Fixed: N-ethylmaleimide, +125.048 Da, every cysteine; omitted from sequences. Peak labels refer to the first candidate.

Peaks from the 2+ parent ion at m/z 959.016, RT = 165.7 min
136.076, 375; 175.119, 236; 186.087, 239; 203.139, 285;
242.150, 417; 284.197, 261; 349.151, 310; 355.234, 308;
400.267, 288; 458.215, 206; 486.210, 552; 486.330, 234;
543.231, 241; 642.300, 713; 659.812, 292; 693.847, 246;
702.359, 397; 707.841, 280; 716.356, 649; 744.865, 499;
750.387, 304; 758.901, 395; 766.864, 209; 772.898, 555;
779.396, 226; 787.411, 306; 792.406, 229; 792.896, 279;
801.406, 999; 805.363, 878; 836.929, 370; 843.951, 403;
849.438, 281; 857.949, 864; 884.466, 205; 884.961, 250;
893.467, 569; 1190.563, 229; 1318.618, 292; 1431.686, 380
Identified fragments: 136.076: immonium Y; 186.087: b2; 203.139: y2; 242.150: int. QI; 284.197: int. ILG; 349.151: b3; 355.234: y4-H2O; 458.215: a4; 486.210: b4; 486.330: y5; 543.231: b5; 642.300: b6; 659.812: b11++; 707.841: b12-NH3++; 716.356: b12++; 772.898: b13++; 792.406: b14-H2O++; 792.896: b14-NH3++; 801.406: b14++; 805.363: b7; 849.438: b15-NH3++; 857.949: b15++; 884.466: b16-H2O++; 884.961: b16-NH3++; 893.467: b16++; 1190.563: b10; 1318.618: b11
Best hit: NAYHGVYKQEQILGLAL
P(correct): 99%
Alternatives: none
Modified residues: none | Chemical formula: C88H137N23O25 | Calculated mass: 1916.0156 Da | Intensity explained: 72% | Bond coverage: 13 of 16 | Order taken from the database: N1-A2, K8-E10

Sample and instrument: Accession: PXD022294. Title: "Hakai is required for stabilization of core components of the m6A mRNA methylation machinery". This one is from Drosophila melanogaster. Conditions of this sample: strain: S2R+; material: cells; genotype: control knockdown (lacZ dsRNA). The peptides result from digestion with trypsin. Acquired on Q Exactive Plus with HCD.